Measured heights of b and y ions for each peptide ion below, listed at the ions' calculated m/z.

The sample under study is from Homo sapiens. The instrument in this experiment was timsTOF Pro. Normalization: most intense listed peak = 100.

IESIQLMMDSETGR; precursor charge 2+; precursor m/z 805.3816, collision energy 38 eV
243.1339	66	b(2)
330.1660	57	b(3)
333.1881	49	y(3)
462.2307	66	y(4)
549.2627	64	y(5)
571.3086	95	b(5)
664.2897	68	y(6)
684.3926	20	b(6)
795.3301	100	y(7)
815.4332	26	b(7)
926.3706	89	y(8)
1039.4547	47	y(9)
1167.5133	37	y(10)
1367.6294	9	y(12)

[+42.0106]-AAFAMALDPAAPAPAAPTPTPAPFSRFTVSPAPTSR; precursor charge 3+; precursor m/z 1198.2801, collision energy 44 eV
403.1976	49	b(4)
605.2752	67	b(6)
609.8331	41	y(11)++
1177.1187	46	y(23)++
1212.6372	100	y(24)++
1261.1636	46	y(25)++
1296.6821	90	y(26)++
1332.2007	35	y(27)++
1452.7594	64	y(13)

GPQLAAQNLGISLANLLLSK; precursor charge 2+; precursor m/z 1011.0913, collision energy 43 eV
347.2289	51	y(3)
460.3130	69	y(4)
467.2613	100	b(5)
538.2984	60	b(6)
573.3970	18	y(5)
666.3569	38	b(7)
687.4399	18	y(6)
758.4771	24	y(7)
780.3999	44	b(8)
893.4839	41	b(9)
950.5054	24	b(10)
958.5931	34	y(9)
1128.6987	24	y(11)
1241.7827	42	y(12)
1334.7427	7	b(14)
1355.8257	26	y(13)

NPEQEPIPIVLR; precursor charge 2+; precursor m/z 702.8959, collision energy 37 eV
341.1456	55	b(3)
387.2714	49	y(3)
469.2041	50	b(4)
500.3555	18	y(4)
597.4083	100	y(5)
598.2467	45	b(5)
695.2995	42	b(6)
710.4923	54	y(6)
807.5451	81	y(7)
936.5877	39	y(8)
1064.6462	38	y(9)
1193.6888	29	y(10)

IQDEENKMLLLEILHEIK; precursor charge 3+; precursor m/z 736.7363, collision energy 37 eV
357.1768	46	b(3)
526.2984	88	y(4)
551.2659	73	b(9)++
607.8079	100	b(10)++
639.3824	60	y(5)
728.8712	41	b(12)++
752.4665	39	y(6)
857.4000	36	b(7)
881.5091	32	y(7)
984.0295	96	y(16)++
994.5931	58	y(8)
1101.5245	35	b(9)
1107.6772	10	y(9)
1220.7612	43	y(10)

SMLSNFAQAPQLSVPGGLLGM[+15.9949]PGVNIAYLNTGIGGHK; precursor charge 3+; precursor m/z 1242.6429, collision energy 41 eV
568.3202	84	y(6)
669.3679	52	y(7)
879.4029	35	b(8)
950.4400	61	b(9)
1059.5582	30	y(10)
1219.6466	63	y(25)++
1243.6793	100	y(12)
1523.8108	68	y(31)++

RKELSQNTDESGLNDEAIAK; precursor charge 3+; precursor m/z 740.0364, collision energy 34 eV
402.2711	72	y(4)
465.7482	70	y(9)++
527.3300	60	b(4)
531.3137	69	y(5)
536.7727	62	b(9)++
601.2940	72	b(10)++
644.8101	100	b(11)++
646.3406	66	y(6)
673.3207	48	b(12)++
681.8228	89	y(13)++
729.8628	54	b(13)++
738.8442	78	y(14)++
742.4206	74	b(6)
760.3835	61	y(7)
786.8843	91	b(14)++
844.3977	78	b(15)++
856.4636	42	b(7)
908.9190	18	b(16)++
930.4891	23	y(9)
944.4376	55	b(17)++
1017.5211	19	y(10)
1036.4982	56	b(19)++
1072.5382	18	b(9)
1146.5637	43	y(11)
1201.5808	21	b(10)
1261.5907	32	y(12)
1362.6383	38	y(13)

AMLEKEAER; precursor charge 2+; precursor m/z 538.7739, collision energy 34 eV
203.0849	50	b(2)
375.1987	43	y(3)
504.2412	58	y(4)
632.3362	100	y(5)
761.3788	32	y(6)
874.4629	63	y(7)
1005.5034	27	y(8)

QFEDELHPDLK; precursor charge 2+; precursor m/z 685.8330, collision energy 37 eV
260.1969	94	y(2)
375.2238	68	y(3)
472.2766	44	y(4)
520.2038	97	b(4)
609.3355	100	y(5)
722.4196	74	y(6)
762.3304	67	b(6)
851.4622	73	y(7)
899.3893	61	b(7)
966.4891	22	y(8)
1095.5317	61	y(9)
1242.6001	24	y(10)

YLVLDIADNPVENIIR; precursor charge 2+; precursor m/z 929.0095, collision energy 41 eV
277.1547	52	b(2)
376.2231	80	b(3)
489.3072	100	b(4)
515.3300	51	y(4)
604.3341	66	b(5)
644.3726	76	y(5)
717.4182	75	b(6)
743.4410	60	y(6)
788.4553	88	b(7)
840.4938	31	y(7)
903.4822	55	b(8)
954.5367	39	y(8)
1017.5251	59	b(9)
1069.5636	58	y(9)
1114.5779	74	b(10)
1140.6007	24	y(10)
1253.6848	41	y(11)
1368.7118	6	y(12)

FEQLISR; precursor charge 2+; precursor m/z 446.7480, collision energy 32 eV
262.1510	31	y(2)
375.2350	42	y(3)
488.3191	100	y(4)
616.3777	16	y(5)
745.4203	36	y(6)

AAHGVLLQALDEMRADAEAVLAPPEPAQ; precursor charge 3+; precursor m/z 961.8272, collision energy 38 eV
315.1663	21	y(3)
549.3143	62	b(6)
638.3144	85	y(6)
662.3984	32	b(7)
709.3516	20	y(7)
753.3983	62	b(14)++
822.4356	76	y(8)
974.5782	46	b(10)
981.9887	19	b(19)++
1031.5229	79	b(20)++
1088.0649	81	b(21)++
1123.5835	100	b(22)++

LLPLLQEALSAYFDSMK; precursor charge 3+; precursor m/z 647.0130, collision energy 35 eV
365.1853	66	y(3)
437.3122	41	b(4)
480.2122	67	y(4)
550.3963	41	b(5)
627.2807	71	y(5)
678.4549	47	b(6)
790.3440	81	y(6)
807.4975	62	b(7)
856.9318	80	y(15)++
861.3811	100	y(7)
878.5346	39	b(8)
948.4131	95	y(8)
1061.4972	63	y(9)
1078.6506	49	b(10)
1132.5343	63	y(10)
1261.5769	28	y(11)